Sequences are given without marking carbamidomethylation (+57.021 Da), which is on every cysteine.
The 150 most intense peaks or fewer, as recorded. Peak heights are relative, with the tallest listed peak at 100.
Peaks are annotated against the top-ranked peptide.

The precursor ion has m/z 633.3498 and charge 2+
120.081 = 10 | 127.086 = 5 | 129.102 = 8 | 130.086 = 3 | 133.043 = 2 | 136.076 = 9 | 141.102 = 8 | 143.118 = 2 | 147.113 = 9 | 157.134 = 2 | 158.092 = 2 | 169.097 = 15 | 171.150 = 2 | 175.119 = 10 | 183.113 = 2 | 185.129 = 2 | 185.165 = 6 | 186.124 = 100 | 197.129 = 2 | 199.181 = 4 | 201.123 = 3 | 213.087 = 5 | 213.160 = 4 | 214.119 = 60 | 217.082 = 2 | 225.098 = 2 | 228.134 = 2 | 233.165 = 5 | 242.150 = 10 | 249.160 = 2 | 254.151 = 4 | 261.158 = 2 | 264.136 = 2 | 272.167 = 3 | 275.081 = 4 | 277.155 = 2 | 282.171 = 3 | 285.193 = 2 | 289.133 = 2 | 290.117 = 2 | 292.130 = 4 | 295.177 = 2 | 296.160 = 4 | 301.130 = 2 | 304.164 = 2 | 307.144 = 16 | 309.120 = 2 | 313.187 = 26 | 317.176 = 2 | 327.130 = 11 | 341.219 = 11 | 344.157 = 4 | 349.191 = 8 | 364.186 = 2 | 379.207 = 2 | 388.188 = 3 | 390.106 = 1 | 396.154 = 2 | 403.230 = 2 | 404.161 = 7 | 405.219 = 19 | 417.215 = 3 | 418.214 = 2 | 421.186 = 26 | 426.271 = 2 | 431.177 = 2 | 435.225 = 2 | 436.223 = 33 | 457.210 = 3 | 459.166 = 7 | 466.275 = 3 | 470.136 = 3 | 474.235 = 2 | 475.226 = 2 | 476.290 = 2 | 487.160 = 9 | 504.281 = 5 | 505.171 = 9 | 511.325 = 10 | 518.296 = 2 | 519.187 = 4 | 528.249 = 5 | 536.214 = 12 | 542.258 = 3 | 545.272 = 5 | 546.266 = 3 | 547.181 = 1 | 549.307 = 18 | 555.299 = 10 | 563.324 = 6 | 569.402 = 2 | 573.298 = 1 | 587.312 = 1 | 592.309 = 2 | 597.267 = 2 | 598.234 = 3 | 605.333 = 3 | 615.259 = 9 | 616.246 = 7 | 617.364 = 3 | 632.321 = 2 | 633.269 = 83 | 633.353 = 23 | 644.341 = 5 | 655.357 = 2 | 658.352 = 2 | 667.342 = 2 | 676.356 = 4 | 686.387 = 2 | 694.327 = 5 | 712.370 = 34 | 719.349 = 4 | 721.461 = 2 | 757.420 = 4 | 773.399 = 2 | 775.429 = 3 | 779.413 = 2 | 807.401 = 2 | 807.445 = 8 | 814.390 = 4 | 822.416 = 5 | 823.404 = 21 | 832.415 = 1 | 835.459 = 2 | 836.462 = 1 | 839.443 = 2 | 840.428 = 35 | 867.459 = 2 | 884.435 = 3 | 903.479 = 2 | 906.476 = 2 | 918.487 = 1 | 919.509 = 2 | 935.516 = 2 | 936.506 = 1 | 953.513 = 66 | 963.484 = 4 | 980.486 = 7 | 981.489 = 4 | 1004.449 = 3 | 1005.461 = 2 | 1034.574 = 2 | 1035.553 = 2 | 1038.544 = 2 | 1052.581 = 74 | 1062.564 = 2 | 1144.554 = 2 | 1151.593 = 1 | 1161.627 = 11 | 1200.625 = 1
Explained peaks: 147.113 [y1 +K], 349.191 [y3 +AM], 436.223 [y4 +S], 549.307 [y5 +L], 712.370 [y6 +Y], 840.428 [y7 +Q], 953.513 [y8 +L], 1052.581 [y9 +V], 214.119 [b2 +NV], 313.187 [b3 +V], 426.271 [b4 +L], 129.102 [y1-H2O], 130.086 [y1-NH3], 418.214 [y4-H2O], 822.416 [y7-H2O], 823.404 [y7-NH3], 1034.574 [y9-H2O], 1035.553 [y9-NH3], 295.177 [b3-H2O], 296.160 [b3-NH3], 186.124 [a2], 285.193 [a3], 633.353 [precursor^2+], 183.113 [LS-H2O internal], 185.165 [VL-CO internal], 201.123 [LS internal], 213.160 [VL internal], 242.150 [LQ internal], 249.160 [YL-CO internal], 264.136 [QY-CO internal], 277.155 [YL internal], 290.117 [SAM internal], 292.130 [QY internal], 341.219 [VLQ internal], 364.186 [YLS internal], 435.225 [YLSA internal], 504.281 [VLQY internal], 518.296 [LQYL internal], 136.076 [imm(Y)]
Sequences that fit: {"NVVLQYLSAMK": 0.99}
Elemental formula: C57H96N14O16S | Monoisotopic mass: 1264.6849 Da | Intensity explained: 53% | From protein: Uncharacterized protein (g.27317, A0A1B6H2Y5) | Observed mass: 1264.685 Da

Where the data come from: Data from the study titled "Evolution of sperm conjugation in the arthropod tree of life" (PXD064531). Recorded for this sample: organism: Cuerna striata; material: spermatostyles (pooled from several males); extract: SDS-PAGE gel slice, in-gel tryptic digest; fraction: gel slice 2. The digestion used trypsin. Instrument for these spectra: Orbitrap Fusion Lumos.